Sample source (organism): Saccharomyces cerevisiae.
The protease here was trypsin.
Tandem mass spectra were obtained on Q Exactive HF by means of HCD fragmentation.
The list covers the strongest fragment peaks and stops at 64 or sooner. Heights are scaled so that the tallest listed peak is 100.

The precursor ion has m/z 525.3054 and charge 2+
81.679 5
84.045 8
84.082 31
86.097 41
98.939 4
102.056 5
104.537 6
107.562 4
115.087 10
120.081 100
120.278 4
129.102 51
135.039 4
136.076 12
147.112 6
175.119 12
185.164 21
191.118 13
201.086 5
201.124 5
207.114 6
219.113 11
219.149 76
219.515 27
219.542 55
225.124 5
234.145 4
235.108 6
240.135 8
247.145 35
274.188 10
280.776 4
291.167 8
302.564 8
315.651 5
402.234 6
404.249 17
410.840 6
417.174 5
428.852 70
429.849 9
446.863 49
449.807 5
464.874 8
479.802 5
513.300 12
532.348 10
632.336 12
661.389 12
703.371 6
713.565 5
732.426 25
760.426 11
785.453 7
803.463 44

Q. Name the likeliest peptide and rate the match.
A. VFAAEKLGSK, 99%

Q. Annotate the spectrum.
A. {"y1": 147.112, "y2": 234.145, "y3": 291.167, "y4": 404.249, "y5": 532.348, "y6": 661.389, "y7": 732.426, "y8": 803.463, "y8^2": 402.234, "b2": 247.145, "y1-H2O": 129.102, "y8-H2O": 785.453, "a2": 219.149, "int. FA-CO": 191.118, "int. AE": 201.086, "int. FA": 219.113, "imm(E-H2O)": 84.045, "imm(K-NH3)": 84.082, "imm(L/I)": 86.097, "imm(E)": 102.056, "imm(F)": 120.081}

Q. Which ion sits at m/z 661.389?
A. Identity of m/z 661.389: y6 - the last 6 residues (EKLGSK), charge 1+.

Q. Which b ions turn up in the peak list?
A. b2.